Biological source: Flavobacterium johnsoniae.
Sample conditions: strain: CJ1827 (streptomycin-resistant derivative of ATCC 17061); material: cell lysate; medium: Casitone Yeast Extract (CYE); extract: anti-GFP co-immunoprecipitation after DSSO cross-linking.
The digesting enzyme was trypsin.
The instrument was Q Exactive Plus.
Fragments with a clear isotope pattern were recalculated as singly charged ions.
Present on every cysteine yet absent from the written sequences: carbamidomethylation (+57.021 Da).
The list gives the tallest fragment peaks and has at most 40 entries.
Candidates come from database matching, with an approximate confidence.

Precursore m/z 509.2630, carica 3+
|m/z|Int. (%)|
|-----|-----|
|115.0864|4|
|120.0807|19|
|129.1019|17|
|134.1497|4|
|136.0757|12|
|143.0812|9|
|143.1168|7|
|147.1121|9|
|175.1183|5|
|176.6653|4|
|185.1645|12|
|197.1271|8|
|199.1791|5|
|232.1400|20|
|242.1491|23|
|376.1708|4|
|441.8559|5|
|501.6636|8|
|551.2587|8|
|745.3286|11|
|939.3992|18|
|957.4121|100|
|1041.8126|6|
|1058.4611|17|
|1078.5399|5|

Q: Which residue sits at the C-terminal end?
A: Residue: arginine (R).

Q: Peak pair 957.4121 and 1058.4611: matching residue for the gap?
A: Gap of 101.0490 observed, consistent with residue mass 101.0477 for threonine (T).

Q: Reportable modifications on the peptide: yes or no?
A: No.

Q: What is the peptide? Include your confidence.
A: AAVILTPDGHFGDGR (firm, 99%)

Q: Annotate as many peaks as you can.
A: 957.4121: y9+; 242.1491: b3+; 232.1400: y2+; 120.0807: imm F; 939.3992: y9-H2O+; 1058.4611: y10+; 745.3286: y7+; 143.0812: b2+; 551.2587: y5+; 175.1183: y1+; 115.0864: a2+